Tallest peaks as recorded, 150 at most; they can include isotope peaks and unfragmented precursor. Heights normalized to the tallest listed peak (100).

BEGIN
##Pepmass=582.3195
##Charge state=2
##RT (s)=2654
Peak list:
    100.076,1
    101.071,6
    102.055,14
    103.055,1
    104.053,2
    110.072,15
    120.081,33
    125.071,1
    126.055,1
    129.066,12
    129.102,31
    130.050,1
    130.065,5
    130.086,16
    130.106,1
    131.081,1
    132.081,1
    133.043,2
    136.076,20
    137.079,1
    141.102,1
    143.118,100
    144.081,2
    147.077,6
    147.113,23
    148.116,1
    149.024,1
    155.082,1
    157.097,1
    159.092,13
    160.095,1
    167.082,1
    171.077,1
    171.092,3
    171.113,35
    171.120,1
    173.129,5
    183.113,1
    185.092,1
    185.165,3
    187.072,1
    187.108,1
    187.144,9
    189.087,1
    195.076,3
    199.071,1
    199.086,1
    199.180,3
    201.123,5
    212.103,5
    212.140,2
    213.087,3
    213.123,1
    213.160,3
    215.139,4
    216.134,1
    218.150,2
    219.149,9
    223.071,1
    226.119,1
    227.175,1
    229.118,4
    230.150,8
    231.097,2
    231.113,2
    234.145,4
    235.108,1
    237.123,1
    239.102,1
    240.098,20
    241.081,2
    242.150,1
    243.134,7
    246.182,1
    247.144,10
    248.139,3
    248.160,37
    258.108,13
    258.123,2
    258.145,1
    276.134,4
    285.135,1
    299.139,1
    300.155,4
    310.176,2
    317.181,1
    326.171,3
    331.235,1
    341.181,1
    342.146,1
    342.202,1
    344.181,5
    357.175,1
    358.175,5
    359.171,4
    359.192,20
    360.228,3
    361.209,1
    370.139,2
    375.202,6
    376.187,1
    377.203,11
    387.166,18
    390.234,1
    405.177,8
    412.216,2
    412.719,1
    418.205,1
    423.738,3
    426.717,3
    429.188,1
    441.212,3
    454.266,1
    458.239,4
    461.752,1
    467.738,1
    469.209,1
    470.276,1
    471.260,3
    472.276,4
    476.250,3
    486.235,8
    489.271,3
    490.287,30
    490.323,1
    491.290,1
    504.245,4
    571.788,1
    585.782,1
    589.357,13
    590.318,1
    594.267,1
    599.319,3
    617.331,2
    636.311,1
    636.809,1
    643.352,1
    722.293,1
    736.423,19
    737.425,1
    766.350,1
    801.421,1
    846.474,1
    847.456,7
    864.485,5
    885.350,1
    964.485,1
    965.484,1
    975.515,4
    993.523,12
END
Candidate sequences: {"AVEQFVLETK": 0.99}
Theoretical neutral mass: 1162.6234 Da
Explained intensity: 72%
Cleavages seen: 8 of 9
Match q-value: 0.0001
Protein match: Rab15 effector protein (Rep15, Q9D7T1)
Position in protein: 191-200
Species: Mus musculus
Observed mass: 1162.624 Da
Marked peaks:
101.071  Q immonium
102.055  E immonium
120.081  F immonium
129.102  y1-H2O
130.086  y1-NH3
143.118  a2
147.113  y1
148.116  y1 13C
171.113  b2
185.165  internal VL-CO
201.123  internal VE-CO
213.087  internal ET-H2O
213.160  internal VL
215.139  internal LE-CO
219.149  internal FV-CO
229.118  internal VE
230.150  y2-H2O
231.097  internal ET
240.098  internal EQ-H2O
243.134  internal LE
247.144  internal FV
248.139  internal QF-CO
248.160  y2
258.108  internal EQ
276.134  internal QF
300.155  b3
326.171  internal LET-H2O
342.202  internal VLE
344.181  internal LET
357.175  internal VEQ
359.192  y3-H2O
360.228  internal FVL
375.202  internal QFV
377.203  y3
387.166  internal EQF-H2O
405.177  internal EQF
423.738  y7-H2O 2+
472.276  y4-H2O
489.271  internal FVLE
490.287  y4
491.290  y4 13C
504.245  internal VEQF
589.357  y5
736.423  y6
737.425  y6 13C
846.474  y7-H2O
847.456  y7-NH3
864.485  y7
975.515  y8-H2O
993.523  y8

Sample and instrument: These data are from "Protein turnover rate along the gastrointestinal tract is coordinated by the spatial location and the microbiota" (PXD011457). Sample from Mus musculus. Sample details: fraction: SAX fraction pH 3. Protein digestion was performed with trypsin. Acquired with HCD fragmentation.